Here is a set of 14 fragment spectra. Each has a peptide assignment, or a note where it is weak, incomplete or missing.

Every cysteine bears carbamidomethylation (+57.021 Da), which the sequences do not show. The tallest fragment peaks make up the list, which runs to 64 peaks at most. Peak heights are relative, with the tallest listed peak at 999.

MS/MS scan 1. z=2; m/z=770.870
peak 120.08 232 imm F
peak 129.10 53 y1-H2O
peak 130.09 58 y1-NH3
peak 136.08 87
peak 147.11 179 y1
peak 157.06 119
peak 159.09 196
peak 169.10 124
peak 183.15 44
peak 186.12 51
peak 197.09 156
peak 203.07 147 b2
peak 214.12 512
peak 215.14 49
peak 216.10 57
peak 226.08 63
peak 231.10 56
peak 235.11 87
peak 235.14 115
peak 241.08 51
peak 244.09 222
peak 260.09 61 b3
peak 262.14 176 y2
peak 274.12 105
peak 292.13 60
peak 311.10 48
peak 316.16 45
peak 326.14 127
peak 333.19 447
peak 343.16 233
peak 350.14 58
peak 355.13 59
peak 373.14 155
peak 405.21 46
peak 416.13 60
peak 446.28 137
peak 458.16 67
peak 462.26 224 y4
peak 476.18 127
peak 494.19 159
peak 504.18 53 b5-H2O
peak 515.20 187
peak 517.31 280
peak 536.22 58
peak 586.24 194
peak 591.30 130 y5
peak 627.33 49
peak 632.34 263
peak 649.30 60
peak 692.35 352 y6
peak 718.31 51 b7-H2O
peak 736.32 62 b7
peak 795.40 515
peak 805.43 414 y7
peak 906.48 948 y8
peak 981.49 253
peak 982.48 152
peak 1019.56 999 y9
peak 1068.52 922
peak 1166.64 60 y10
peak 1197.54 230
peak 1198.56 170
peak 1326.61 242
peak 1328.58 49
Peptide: SDGN(+0.98)FLTLTESIDK
Confidence: almost certain, 99%

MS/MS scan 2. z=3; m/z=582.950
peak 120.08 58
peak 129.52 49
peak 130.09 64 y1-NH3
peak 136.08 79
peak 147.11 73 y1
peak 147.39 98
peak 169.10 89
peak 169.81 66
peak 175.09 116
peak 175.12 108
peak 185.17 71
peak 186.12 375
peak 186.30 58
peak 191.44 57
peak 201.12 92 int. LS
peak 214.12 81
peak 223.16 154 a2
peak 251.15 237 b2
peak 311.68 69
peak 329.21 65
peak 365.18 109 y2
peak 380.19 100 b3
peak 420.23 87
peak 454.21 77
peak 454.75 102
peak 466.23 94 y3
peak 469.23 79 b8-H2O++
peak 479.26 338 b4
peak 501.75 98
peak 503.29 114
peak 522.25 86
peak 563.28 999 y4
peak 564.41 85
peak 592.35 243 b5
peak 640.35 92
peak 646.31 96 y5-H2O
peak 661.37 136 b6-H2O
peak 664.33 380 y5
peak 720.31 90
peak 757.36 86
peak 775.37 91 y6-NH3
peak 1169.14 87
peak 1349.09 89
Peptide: HIEVLSEM(+15.99)QTPTW(+31.99)K
Confidence: highly likely, 90%

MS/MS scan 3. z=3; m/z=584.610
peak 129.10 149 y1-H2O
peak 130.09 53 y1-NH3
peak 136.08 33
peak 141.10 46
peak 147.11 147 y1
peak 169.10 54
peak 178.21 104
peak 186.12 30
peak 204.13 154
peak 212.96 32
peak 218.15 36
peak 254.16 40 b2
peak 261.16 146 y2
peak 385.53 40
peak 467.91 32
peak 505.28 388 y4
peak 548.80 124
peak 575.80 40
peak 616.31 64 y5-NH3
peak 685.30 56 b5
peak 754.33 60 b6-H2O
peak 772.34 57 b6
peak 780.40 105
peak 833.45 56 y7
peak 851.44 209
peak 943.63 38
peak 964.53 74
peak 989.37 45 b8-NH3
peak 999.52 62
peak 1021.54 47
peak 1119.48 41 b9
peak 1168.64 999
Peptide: RPNW(+15.99)DSM(+15.99)SLQPFNK
Confidence: more likely than not, 70%

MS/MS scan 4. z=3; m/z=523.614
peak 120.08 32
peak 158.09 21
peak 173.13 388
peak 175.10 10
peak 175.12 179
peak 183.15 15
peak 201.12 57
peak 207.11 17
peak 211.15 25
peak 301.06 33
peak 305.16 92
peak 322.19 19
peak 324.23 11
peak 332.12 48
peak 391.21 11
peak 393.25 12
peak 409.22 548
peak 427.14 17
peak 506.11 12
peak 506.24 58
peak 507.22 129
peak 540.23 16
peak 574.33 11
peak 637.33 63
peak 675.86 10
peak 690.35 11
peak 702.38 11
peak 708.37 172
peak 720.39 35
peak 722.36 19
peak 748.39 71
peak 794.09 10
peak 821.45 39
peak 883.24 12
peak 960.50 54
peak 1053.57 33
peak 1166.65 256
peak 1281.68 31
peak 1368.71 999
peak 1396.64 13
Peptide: unknown

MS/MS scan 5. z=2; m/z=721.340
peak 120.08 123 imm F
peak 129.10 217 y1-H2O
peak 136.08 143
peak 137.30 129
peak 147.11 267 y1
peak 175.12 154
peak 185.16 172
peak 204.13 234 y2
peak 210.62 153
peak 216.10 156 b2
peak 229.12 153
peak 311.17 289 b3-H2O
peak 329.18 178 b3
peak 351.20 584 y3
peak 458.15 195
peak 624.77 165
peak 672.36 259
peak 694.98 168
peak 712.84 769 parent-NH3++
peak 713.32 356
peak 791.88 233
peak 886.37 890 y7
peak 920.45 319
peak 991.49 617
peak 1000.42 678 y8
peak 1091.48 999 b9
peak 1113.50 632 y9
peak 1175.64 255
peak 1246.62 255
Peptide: QSIINPDWDFGK, carrying a sodium ion in place of a proton (+21.982 Da) at an undetermined site
Confidence: highly likely, 90%

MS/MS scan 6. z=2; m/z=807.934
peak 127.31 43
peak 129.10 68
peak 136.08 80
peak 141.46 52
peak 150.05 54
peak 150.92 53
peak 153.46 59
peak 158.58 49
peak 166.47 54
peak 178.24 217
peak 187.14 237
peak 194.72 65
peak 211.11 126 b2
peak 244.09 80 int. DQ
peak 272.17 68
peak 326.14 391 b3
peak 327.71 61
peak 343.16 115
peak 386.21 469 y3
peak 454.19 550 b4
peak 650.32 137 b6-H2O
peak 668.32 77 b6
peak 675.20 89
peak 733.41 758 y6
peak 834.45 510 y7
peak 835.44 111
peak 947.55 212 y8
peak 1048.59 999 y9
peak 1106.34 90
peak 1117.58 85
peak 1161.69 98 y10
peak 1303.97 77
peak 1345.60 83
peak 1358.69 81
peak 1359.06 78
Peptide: IN(-17.03)DQITITPHIPNR
Confidence: more likely than not, 70%

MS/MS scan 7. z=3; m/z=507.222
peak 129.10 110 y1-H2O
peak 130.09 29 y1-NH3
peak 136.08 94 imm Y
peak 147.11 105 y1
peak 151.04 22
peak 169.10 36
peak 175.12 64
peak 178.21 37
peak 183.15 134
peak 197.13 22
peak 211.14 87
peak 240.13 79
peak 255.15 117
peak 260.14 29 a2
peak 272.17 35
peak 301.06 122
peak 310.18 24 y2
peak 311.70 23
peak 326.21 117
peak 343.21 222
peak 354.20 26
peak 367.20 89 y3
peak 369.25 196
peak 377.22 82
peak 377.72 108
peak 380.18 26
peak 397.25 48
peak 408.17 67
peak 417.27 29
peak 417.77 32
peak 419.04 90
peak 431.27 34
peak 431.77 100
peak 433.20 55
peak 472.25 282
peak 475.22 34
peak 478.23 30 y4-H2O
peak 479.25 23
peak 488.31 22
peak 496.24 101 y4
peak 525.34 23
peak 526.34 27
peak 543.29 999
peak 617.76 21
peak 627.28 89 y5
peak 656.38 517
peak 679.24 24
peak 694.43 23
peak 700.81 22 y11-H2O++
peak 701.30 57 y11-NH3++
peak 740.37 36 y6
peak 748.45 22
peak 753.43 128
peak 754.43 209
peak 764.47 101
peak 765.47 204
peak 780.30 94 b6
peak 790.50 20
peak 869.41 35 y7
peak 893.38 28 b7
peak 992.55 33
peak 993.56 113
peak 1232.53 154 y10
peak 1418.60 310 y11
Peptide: TWD(-18.01)HEELMEGYK
Confidence: about even, 45%
Other contenders: TWDHE(-18.01)ELMEGYK (less likely, 25%); T(-18.01)WDHEELMEGYK (less likely, 15%)

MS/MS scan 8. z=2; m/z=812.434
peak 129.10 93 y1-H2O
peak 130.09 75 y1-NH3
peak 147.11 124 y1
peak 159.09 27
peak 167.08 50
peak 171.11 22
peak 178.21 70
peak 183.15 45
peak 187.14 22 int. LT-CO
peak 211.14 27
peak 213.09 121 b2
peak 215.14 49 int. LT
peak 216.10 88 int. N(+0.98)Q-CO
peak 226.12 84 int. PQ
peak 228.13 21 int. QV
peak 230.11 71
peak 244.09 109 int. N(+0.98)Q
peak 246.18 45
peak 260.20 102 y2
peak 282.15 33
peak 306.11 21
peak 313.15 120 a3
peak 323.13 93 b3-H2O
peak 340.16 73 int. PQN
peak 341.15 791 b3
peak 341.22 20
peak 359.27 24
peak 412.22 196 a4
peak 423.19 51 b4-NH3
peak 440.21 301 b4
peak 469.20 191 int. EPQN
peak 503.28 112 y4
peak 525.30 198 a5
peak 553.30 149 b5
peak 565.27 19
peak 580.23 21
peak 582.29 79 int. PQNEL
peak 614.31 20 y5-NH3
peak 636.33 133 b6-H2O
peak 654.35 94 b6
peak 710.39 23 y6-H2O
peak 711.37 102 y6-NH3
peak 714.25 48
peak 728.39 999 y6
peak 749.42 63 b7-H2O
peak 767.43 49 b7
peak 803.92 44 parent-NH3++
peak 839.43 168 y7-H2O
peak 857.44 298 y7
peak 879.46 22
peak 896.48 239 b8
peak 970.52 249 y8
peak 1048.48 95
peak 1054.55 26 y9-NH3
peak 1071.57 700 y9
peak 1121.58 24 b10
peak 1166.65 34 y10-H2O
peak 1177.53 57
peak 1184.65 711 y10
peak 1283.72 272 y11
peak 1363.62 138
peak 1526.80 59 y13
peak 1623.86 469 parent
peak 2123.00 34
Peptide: PN(+0.98)QVLTIEPQNELK
Confidence: almost certain, 99%

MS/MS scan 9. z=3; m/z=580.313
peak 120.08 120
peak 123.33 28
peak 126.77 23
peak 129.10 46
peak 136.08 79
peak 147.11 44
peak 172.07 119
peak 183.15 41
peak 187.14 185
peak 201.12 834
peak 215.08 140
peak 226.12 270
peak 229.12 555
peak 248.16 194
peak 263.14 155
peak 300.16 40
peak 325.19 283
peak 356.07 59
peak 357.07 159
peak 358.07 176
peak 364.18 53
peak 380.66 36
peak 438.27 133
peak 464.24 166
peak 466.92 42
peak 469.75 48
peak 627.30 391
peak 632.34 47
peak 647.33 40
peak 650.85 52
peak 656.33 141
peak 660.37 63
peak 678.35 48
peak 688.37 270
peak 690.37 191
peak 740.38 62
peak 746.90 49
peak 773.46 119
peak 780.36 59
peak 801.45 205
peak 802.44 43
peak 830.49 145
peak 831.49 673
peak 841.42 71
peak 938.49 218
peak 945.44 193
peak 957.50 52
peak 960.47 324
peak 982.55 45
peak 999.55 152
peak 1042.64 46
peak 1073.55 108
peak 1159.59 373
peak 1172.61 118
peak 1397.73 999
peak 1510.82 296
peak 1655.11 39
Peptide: none found

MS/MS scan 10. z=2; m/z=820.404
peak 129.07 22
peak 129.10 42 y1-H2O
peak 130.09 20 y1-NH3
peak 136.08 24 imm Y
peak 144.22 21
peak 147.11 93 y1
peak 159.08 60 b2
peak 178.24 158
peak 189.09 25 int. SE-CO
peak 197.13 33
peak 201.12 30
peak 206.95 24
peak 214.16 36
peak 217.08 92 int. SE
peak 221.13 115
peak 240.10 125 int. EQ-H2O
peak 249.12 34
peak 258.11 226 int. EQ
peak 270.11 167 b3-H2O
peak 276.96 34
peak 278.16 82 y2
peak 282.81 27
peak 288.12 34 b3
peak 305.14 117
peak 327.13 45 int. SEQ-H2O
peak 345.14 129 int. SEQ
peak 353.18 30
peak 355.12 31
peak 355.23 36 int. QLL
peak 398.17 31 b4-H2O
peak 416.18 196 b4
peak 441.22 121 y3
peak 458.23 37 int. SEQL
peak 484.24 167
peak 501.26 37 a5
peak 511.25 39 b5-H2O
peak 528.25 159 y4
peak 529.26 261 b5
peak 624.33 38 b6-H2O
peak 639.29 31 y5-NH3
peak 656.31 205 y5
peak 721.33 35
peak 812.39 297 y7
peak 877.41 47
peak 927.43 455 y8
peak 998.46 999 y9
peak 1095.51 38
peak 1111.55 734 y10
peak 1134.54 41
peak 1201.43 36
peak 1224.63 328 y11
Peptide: ASEQLLAN(+0.98)GVQSYMK
Confidence: almost certain, 99%

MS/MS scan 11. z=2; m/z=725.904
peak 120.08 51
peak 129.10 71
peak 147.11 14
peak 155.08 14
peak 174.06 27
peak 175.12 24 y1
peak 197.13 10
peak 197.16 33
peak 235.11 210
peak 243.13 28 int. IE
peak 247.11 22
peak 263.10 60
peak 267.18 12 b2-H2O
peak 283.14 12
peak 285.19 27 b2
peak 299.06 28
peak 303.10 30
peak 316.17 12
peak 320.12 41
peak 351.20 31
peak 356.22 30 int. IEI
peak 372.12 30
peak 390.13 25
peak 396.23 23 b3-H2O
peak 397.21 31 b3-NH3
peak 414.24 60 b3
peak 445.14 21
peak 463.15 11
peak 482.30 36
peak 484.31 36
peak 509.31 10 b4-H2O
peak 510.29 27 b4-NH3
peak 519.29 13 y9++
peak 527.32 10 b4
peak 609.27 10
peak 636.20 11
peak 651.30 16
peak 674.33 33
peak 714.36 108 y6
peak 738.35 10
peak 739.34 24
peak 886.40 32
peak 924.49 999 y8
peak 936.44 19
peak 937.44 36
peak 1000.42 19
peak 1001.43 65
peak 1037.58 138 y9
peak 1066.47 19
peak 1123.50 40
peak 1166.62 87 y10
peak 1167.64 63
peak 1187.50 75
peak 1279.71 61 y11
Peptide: (+43.01)-KIEIPLPNEQAR
Confidence: highly likely, 90%

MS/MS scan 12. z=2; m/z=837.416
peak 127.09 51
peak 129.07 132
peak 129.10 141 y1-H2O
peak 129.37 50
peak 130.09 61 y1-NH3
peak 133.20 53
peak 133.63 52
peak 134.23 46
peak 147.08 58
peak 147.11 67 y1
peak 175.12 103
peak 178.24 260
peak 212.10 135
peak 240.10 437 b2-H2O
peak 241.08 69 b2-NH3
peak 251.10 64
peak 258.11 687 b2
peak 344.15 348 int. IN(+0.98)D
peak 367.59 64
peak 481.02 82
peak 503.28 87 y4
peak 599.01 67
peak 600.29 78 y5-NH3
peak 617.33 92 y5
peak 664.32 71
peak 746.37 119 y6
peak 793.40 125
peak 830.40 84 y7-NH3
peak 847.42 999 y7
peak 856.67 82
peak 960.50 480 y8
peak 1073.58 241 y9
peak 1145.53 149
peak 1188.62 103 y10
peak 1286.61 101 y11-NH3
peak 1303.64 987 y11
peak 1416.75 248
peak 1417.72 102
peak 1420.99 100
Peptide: EQIN(+0.98)DLITENNELK
Confidence: highly likely, 90%

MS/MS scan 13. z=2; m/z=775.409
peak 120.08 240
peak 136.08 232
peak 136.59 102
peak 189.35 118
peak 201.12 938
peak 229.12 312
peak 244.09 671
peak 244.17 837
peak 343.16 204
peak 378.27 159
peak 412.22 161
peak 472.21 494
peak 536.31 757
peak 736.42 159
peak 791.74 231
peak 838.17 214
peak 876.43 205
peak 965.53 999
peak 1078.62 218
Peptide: unidentified

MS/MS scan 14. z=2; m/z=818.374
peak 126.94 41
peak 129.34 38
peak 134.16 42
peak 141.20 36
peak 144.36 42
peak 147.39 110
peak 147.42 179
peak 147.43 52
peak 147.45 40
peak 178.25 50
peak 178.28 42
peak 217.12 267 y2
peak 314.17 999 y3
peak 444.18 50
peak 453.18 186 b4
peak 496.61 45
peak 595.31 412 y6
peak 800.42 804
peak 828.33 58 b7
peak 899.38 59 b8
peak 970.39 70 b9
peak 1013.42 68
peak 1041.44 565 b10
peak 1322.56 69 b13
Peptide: NSNHPYN(+0.98)AAAPPSPPT
Confidence: highly likely, 85%

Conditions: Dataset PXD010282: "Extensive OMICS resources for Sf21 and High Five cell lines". Organisms in this study: Spodoptera frugiperda and Trichoplusia ni. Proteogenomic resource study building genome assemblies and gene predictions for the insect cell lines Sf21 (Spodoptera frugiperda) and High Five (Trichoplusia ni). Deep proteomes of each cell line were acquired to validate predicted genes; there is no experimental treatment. The protease used was trypsin. Multiply charged fragments may be listed at their singly charged m/z, since the data were charge-deconvoluted.